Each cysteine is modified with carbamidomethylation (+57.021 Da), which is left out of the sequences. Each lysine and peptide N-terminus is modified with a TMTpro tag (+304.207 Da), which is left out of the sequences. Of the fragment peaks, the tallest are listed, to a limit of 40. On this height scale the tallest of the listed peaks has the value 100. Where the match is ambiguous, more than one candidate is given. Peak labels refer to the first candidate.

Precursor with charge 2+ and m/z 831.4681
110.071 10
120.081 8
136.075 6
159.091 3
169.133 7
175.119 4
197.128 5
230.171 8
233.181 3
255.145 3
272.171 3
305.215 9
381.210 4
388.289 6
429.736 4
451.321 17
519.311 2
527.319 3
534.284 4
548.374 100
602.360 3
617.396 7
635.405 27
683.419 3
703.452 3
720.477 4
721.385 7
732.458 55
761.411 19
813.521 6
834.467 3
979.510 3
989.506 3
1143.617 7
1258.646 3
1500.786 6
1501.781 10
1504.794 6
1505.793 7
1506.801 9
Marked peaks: 175.12 = y1+, 255.15 = y2-NH3+, 272.17 = y2+, 305.22 = cleaved tag, 519.31 = b2+, 683.42 = y6+, 979.51 = b6+, 1143.62 = y10+, 1258.65 = y11+
Potential peptides:
1. VDMLSEINIAPR (fairly confident, 90%)
Mods: only the fixed ones; Theoretical neutral mass: 1660.9143 Da; Matched intensity: 10%; Bonds covered: 5 of 11; Protein: CCR4-NOT transcription complex subunit 1 (CNOT1, A5YKK6)

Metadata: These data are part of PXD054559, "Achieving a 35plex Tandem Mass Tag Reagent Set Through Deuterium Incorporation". Organism(s): Homo sapiens. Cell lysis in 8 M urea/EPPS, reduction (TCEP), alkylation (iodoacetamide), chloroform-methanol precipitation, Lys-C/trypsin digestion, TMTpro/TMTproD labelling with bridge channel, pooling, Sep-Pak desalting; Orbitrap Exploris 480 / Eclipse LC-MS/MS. Conditions of this sample: material: cells. Digestion: trypsin. Fragmentation technique: HCD.